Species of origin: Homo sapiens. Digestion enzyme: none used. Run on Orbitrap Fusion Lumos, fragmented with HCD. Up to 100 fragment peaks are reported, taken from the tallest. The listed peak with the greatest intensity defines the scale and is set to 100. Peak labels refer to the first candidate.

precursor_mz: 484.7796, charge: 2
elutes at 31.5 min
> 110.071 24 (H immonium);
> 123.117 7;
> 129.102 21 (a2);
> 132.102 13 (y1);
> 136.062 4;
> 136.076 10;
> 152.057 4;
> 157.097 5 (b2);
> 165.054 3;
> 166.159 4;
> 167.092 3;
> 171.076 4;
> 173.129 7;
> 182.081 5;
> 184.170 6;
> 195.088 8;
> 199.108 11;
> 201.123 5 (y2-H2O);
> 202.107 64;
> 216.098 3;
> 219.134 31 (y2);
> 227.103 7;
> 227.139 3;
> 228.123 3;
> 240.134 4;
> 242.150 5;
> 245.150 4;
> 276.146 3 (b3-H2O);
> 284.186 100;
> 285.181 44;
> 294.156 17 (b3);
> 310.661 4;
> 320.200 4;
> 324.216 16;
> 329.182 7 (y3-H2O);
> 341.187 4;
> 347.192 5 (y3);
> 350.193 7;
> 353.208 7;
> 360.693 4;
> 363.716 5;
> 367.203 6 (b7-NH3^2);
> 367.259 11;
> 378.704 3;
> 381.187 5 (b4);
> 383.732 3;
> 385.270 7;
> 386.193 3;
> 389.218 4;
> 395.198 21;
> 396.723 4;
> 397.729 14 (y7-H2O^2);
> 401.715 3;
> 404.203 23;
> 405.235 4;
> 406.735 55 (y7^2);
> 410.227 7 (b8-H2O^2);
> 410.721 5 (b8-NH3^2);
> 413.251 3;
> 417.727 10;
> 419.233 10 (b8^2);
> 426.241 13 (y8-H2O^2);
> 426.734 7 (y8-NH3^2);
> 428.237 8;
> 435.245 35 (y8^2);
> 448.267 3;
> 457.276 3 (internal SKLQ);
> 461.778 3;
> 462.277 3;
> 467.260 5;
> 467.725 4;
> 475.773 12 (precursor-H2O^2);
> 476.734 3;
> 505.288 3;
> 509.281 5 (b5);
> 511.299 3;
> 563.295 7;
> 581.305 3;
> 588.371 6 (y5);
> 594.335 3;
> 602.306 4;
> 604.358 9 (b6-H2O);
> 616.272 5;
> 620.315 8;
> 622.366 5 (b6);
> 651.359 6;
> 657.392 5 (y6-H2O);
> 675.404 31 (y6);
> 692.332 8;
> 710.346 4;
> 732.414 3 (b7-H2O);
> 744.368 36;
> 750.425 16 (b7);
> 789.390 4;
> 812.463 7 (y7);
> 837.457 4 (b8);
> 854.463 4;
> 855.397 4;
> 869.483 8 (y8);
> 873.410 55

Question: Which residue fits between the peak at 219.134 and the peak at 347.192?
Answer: The spacing comes out at 128.058. That corresponds to glutamine (Q), residue mass 128.059.

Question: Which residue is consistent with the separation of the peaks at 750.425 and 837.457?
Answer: The distance between the peaks is 87.032, which fits the residue mass of serine (S), 87.032.

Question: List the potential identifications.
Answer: VGHSKLQSL
Reliability: secure, 99%

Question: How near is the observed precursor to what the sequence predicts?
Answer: The calculated value is m/z 484.7798, and the resulting error is -0.4 ppm.